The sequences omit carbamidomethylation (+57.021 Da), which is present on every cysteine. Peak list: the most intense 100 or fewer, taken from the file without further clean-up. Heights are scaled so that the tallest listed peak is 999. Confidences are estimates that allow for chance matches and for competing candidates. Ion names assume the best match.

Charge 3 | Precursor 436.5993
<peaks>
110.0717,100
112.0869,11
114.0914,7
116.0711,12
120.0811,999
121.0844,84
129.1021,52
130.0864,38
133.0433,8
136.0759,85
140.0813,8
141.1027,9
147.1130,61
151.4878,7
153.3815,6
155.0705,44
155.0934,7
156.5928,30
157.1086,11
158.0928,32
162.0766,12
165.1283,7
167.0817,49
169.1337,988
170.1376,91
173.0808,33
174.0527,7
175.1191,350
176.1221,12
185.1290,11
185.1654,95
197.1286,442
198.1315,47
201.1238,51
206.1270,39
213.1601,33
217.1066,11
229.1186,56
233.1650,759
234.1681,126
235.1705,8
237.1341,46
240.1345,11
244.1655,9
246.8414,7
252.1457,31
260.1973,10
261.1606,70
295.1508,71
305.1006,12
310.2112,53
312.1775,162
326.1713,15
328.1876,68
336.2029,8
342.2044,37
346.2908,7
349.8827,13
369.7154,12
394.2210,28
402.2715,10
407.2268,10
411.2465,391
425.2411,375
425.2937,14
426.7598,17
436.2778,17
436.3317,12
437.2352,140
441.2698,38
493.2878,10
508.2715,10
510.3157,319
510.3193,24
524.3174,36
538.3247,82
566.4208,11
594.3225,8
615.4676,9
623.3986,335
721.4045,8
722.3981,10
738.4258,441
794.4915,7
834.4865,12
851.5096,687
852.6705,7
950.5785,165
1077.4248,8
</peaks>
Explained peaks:
- 120.0811: imm(F)
- 169.1337: internal PV-CO
- 233.1650: a2
- 851.5096: y7
- 197.1286: internal PV
- 738.4258: y6
- 411.2465: y3
- 425.2411: internal PVLD
- 175.1191: y1
- 623.3986: y5
- 510.3157: y4
- 950.5785: y8
- 312.1775: y2
- 234.1681: a2 13C
- 110.0717: imm(H)
- 185.1654: internal VL-CO
- 170.1376: internal PV-CO 13C
- 121.0844: imm(F) 13C
- 538.3247: internal PVLDI
- 295.1508: y2-NH3
- 261.1606: b2
- 328.1876: internal VLD
- 229.1186: internal LD
- 310.2112: internal IPV
- 201.1238: internal LD-CO
- 198.1315: internal PV 13C
- 237.1341: internal VH
- 206.1270: y3^2+
- 441.2698: internal VLDI
- 342.2044: internal LDI
- 524.3174: y9^2+
- 213.1601: internal VL
- 158.0928: y1-NH3
- 156.5928: y2^2+
- 394.2210: y3-NH3
- 349.8827: y9^3+
- 834.4865: y7-NH3
- 176.1221: y1 13C
- 369.7154: y6^2+
- 157.1086: y1-H2O
- 112.0869: imm(R-NH3)
- 493.2878: y4-NH3
- 336.2029: internal VVH
- 235.1705: a2 13C2
- 721.4045: y6-NH3
Candidates:
1) FIPVLDIVVHR, near certain
Modifications: none | Share of listed intensity explained: 90% | Bonds covered: 9 of 10 | Observed mass: 1306.776 Da | Residues the ladder does not order: F1-I2

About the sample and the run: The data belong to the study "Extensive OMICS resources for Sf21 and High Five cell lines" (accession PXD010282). Species listed for the study: Spodoptera frugiperda and Trichoplusia ni. Recorded for this sample: strain: Sf21; material: cells; extract: tryptic peptides, high pH reversed-phase prefractionated; method: MaxQuant Andromeda peak list, HCD FTMS. The proteins had been digested by trypsin. Where isotope peaks gave a fragment's charge, it was converted to its singly charged m/z.